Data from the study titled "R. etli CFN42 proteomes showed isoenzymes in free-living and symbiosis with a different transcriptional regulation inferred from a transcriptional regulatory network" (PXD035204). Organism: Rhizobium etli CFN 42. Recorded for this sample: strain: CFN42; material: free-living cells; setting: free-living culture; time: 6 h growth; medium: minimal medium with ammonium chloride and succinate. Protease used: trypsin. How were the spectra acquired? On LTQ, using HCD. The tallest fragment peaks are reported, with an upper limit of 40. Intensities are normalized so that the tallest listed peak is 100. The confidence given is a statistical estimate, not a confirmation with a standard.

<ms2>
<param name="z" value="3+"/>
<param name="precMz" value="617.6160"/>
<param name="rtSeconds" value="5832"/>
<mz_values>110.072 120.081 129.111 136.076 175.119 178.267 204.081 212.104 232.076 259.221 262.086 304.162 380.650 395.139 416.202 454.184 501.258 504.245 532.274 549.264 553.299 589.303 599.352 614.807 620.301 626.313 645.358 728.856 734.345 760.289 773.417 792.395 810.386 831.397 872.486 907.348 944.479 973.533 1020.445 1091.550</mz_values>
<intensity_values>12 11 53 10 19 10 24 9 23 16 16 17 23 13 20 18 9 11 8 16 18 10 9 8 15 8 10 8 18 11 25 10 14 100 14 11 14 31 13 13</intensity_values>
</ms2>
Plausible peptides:
#1 C[Carbamidomethyl]AYPMHFIPNASETGR, very strong
Modifications: carbamidomethylation on C1; Elemental formula: C80H119N23O24S2; Calculated mass: 1849.8240 Da; Cleavages seen: 10 of 15; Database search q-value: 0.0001; Protein: Phosphoenolpyruvate carboxykinase (ATP) (pckA, Q2KE66); Organism: Rhizobium etli; Precursor neutral mass: 1849.826 Da; Residues the ladder does not order: C1-A2, P4-M5, S12-G15
Peak assignments: 175.119 = y1; 549.264 = y5; 620.301 = y6; 734.345 = y7; 831.397 = y8; 416.202 = y8^2+; 944.479 = y9; 1091.550 = y10; 614.807 = y11^2+; 728.856 = y13^2+; 810.386 = y14^2+; 232.076 = b2; 395.139 = b3; 760.289 = b6; 380.650 = b6^2+; 454.184 = b7^2+; 1020.445 = b8; 204.081 = a2; 212.104 = int PN; 626.313 = int PMHFI; 110.072 = imm H; 120.081 = imm F; 136.076 = imm Y